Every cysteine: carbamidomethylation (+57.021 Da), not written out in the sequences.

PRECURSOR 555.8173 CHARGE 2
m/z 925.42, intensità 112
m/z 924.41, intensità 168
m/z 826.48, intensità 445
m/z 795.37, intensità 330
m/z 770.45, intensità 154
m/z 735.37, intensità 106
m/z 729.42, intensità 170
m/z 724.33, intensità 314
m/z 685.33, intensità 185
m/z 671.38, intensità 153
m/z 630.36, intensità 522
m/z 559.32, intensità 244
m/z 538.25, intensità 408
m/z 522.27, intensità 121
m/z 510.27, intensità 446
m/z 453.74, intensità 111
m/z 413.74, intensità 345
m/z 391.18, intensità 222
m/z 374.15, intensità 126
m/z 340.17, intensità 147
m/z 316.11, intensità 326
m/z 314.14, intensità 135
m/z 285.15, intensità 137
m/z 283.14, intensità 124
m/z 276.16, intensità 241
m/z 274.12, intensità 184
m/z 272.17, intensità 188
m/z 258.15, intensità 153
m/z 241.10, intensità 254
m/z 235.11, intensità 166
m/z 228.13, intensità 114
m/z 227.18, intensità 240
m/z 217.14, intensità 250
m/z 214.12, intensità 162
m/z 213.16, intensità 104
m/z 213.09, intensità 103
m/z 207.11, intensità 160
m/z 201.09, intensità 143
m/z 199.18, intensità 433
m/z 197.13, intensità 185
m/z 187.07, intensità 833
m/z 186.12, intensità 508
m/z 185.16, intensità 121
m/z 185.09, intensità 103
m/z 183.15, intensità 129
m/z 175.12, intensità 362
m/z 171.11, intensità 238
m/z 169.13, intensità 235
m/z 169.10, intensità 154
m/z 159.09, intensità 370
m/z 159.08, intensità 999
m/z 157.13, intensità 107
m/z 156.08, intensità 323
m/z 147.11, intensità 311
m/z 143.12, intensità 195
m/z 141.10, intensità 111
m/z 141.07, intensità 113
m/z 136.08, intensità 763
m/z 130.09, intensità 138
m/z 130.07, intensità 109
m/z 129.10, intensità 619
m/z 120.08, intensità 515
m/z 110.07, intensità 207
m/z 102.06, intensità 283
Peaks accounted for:
y6+: 630.36
y8+: 826.48
y1+: 175.12
y8++: 413.74
y5+: 559.32
b2+: 171.11
a2+: 143.12
y7+: 729.42
b3+: 285.15
Plausible peptides:
- LGNPVAGVIDR, probability 99%
Modifications: none; Formula: C48H83N15O15; Theoretical neutral mass: 1109.6193 Da; Mass error: +0.7 ppm; Explained intensity: 16%; Stretches of unproven order: L1-G2, G7-D10

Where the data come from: Organism(s): Arabidopsis thaliana. Experimental condition: material: anthers; time: flower stage 12-15; genotype: QQS overexpression (35S:QQS-Flag); extract: anti-FLAG immunoprecipitation. Cleavage enzyme: trypsin. Fragmentation was carried out by HCD, with LTQ as the instrument.